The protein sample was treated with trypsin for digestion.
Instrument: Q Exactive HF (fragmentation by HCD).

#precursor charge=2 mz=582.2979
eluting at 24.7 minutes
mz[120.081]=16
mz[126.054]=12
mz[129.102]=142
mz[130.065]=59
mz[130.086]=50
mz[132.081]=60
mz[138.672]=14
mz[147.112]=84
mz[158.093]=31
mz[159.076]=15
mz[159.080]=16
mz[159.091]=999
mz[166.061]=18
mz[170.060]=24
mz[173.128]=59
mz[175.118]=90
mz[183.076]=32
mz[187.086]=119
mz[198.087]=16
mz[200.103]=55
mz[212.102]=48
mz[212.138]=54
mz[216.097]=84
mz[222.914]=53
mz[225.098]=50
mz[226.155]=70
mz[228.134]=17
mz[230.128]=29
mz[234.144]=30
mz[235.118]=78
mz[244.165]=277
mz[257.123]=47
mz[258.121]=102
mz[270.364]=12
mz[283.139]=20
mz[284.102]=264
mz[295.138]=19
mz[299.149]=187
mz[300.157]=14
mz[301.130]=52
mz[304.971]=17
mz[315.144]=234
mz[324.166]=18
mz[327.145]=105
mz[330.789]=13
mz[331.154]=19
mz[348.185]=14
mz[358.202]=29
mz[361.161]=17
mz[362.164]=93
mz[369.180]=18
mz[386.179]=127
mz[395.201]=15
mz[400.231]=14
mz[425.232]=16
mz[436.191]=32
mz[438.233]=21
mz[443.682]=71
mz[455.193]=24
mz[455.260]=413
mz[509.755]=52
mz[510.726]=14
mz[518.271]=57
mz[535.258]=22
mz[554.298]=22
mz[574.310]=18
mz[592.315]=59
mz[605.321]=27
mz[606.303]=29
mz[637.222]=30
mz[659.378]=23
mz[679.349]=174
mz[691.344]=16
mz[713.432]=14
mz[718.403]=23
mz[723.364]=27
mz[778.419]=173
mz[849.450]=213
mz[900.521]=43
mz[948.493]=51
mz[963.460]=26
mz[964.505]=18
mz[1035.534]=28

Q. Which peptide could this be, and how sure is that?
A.
1. GAWAVSHPNPK: 99%

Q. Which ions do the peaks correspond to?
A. 147.11: y1 +K, 244.17: y2 +P, 455.26: y4 +PN, 592.32: y5 +H, 679.35: y6 +S, 778.42: y7 +V, 849.45: y8 +A, 425.23: y8 2+, 1035.53: y9 +W, 518.27: y9 2+, 315.14: b3 +GAW, 386.18: b4 +A, 129.10: y1-H2O, 130.09: y1-NH3, 226.16: y2-H2O, 438.23: y4-NH3, 509.76: y9-NH3 2+, 212.10: internal-PN, 225.10: internal-SH, 230.13: internal-AW-CO, 235.12: internal-HP, 258.12: internal-AW, 324.17: internal-VSH, 395.20: internal-AVSH, 436.19: internal-SHPN, 159.09: imm W

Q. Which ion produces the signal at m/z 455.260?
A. m/z 455.260 represents y4, namely the last 4 residues (PNPK), charge 1+.

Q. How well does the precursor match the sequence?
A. A theoretical m/z of 582.3014 puts the error at -6.1 ppm.

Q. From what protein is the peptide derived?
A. Paraneoplastic antigen-like protein 5 (Pnma5, Q5DTT8), residues 424 to 434.